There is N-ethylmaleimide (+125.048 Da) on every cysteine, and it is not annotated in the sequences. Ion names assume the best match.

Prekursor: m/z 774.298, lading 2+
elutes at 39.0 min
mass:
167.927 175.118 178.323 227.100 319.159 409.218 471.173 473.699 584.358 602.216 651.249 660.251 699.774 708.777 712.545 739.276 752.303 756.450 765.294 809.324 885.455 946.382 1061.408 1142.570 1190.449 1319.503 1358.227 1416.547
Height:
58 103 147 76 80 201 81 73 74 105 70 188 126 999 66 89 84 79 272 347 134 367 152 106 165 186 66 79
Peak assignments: y11^2+ 708.777, y7 946.382, y6 809.324, precursor-H2O^2+ 765.294, y3 409.218, y10^2+ 660.251, y10 1319.503, y9 1190.449, y8 1061.408, y11-H2O^2+ 699.774, b5 602.216, y1 175.118, b6 739.276, y5 752.303, internal PEED 471.173, y11 1416.547, internal PE 227.100, y7^2+ 473.699, y10-H2O^2+ 651.249
What it could be:
1. MPEEDHGCDFSR	confident, 99%
Mods: only the fixed ones | Formula: C63H90N18O24S2 | Monoisotopic mass: 1546.5817 Da

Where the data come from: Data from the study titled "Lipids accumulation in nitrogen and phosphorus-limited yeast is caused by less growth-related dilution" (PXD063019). Organisms in this study: Yarrowia lipolytica and Rhodotorula toruloides. Conditions of this sample: strain: IFO0880; material: cells; method: label-free data-dependent acquisition, Orbitrap Fusion Lumos. The digesting enzyme was trypsin. Fragmentation used: HCD.